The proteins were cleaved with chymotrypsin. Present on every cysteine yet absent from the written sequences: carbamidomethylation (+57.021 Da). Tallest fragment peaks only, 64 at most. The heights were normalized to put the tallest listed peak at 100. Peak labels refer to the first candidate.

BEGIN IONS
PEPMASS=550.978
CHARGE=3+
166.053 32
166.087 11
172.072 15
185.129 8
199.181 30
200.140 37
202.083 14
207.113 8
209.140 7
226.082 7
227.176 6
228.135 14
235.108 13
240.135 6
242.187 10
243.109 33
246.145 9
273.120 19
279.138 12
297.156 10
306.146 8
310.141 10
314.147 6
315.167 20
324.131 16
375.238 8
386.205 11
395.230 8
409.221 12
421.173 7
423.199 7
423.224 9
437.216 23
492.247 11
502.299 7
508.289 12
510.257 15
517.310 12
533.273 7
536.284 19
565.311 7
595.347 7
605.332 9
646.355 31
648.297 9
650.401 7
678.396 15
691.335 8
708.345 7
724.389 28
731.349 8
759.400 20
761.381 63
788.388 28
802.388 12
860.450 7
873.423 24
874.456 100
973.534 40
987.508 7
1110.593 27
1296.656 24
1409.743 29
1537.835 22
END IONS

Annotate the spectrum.
y4: 517.310
y5 +E: 646.355
y6 +D: 761.381
y8 +VL: 973.534
y9 +H: 1110.593
y11 +GE: 1296.656
y12 +L: 1409.743
y13 +K: 1537.835
b2 +LK: 242.187
b6: 678.396
y5-NH3++: 315.167
a6: 650.401
internal GEH: 324.131
internal GEHV: 423.199
internal LGEH: 437.216

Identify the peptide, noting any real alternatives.
1. LKLGEHVLDEQTRL (confidence 0.99)